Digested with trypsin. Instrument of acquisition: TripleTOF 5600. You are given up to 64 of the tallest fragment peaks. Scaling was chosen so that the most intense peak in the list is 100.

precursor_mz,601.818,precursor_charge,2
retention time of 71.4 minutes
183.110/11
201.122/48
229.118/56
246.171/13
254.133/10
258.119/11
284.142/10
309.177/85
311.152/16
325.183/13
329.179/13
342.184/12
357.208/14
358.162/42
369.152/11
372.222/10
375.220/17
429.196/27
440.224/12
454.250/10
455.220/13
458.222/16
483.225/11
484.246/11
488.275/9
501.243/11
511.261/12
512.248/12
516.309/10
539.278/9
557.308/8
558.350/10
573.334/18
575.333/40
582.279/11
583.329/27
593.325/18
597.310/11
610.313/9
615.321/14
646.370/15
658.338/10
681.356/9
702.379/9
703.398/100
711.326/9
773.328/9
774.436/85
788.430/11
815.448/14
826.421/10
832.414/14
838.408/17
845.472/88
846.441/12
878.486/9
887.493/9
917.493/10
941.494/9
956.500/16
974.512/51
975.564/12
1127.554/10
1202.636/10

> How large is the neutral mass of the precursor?
From (m/z − 1.00728) × 2 we get 1201.621 Da.

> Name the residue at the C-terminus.
Lysine, i.e. K.

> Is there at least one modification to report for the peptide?
The answer is no.

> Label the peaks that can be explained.
375.220 [y3 +EVK]; 575.333 [y5 +TV]; 646.370 [y6 +A]; 703.398 [y7 +G]; 774.436 [y8 +A]; 845.472 [y9 +A]; 974.512 [y10 +E]; 229.118 [b2 +DL]; 358.162 [b3 +E]; 429.196 [b4 +A]; 357.208 [y3-H2O]; 956.500 [y10-H2O]; 711.326 [b8-H2O]; 201.122 [a2]; 329.179 [internal GATV]

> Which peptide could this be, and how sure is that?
{"DLEAAGATVEVK": 0.99}

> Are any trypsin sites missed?
None present.